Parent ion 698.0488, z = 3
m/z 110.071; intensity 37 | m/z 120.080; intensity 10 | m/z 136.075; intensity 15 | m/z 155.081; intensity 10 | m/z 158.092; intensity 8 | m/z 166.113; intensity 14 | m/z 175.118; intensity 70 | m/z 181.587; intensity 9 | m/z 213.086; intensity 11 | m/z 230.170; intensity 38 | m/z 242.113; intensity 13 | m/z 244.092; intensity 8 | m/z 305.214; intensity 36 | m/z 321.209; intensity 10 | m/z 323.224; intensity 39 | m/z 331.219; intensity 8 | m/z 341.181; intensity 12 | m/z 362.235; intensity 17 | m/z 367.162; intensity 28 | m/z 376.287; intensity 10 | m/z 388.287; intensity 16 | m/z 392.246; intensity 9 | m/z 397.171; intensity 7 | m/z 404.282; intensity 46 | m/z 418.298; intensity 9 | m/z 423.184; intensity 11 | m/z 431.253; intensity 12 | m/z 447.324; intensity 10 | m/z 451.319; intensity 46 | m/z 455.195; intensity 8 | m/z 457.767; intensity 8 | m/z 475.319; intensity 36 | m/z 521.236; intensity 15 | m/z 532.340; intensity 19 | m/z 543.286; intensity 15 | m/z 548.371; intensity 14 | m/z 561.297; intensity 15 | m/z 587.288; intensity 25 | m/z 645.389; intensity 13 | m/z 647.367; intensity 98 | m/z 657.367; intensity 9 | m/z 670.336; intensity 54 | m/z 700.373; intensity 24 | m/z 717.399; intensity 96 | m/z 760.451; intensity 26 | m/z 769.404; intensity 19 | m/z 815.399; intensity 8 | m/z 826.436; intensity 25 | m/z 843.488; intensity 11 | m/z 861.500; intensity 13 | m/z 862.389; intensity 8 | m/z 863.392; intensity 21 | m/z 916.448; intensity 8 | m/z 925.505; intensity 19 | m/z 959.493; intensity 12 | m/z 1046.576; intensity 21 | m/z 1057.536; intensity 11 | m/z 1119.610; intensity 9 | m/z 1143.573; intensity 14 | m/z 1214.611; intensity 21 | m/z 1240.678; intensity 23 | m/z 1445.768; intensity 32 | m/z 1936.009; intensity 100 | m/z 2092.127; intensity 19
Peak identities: [(175.118, "y1+ +R"), (331.219, "y2+ +R"), (166.113, "y2++"), (717.399, "y6+"), (1445.768, "y14+"), (404.282, "b1+ +[TMTpro]-V"), (532.340, "b2+ +Q"), (647.367, "b3+ +D"), (760.451, "b4+ +L"), (861.500, "b5+ +T"), (1046.576, "b8+ +AGG"), (158.092, "y1-NH3+"), (587.288, "y5-NH3+"), (700.373, "y6-NH3+"), (815.399, "y7-NH3+"), (916.448, "y8-NH3+"), (543.286, "y10-H2O++"), (1143.573, "y11-NH3+"), (1214.611, "y12-NH3+"), (843.488, "b5-H2O+"), (376.287, "a1+"), (2092.127, "precursor+"), (244.092, "int(QD)"), (305.214, "tag ion")]
Sequence: [TMTpro]-VQDLTAGGITDIGSERR
Estimated confidence: 99%
Competing matches: nothing close
PTMs: a TMTpro tag on the N-terminus
Calculated monoisotopic mass: 2091.1245 Da
Precursor error: +0.0 ppm
Intensity explained: 45%
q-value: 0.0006
Observed mass: 2091.125 Da

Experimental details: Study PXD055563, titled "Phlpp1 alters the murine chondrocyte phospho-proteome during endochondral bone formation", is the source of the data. Sample: Mus musculus. Experimental condition: material: chondrocytes; extract: total protein (unenriched); fraction: 12. Digestion was done with trypsin. The mass spectrometer used for acquisition was Orbitrap Fusion Lumos.